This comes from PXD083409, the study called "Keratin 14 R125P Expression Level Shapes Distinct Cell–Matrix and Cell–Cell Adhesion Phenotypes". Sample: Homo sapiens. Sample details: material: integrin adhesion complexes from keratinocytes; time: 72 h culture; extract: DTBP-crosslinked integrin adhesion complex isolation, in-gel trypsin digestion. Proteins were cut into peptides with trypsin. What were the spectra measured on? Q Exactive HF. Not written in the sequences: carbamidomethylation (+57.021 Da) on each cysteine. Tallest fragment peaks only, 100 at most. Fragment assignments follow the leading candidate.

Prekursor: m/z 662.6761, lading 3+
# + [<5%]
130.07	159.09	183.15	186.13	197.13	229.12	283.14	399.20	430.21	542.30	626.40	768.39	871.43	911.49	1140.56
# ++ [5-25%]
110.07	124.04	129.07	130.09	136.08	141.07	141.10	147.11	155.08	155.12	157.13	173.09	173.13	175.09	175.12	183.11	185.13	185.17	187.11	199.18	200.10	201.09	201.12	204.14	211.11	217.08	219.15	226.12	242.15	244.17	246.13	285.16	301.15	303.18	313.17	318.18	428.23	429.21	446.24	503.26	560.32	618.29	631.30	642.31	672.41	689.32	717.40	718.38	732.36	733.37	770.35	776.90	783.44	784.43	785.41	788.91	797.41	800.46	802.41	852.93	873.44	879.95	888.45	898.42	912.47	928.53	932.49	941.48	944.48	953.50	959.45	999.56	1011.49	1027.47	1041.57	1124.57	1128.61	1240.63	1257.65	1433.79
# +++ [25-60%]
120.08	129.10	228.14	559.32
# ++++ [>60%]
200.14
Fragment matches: y1 = 147.11; y2 = 204.14; y3 = 318.18; y4 = 446.24; y5 = 559.32; y6 = 672.41; y7 = 800.46; y8 = 928.53; y9 = 999.56; y10 = 1128.61; y11 = 1257.65; y15^2+ = 879.95; b2 = 228.14; b3 = 285.16; b4 = 399.20; y1-H2O = 129.10; y1-NH3 = 130.09; y2-H2O = 186.13; y2-NH3 = 187.11; y3-NH3 = 301.15; y4-H2O = 428.23; y4-NH3 = 429.21; y5-NH3 = 542.30; y7-NH3 = 783.44; y8-NH3 = 911.49; y11-NH3 = 1240.63; y13-H2O^2+ = 785.41; y15-NH3^2+ = 871.43; b2-NH3 = 211.11; a2 = 200.14; Imm-W = 159.09
Candidate: NLGNW(ox)KEEAQQLLQNGK, probability 70%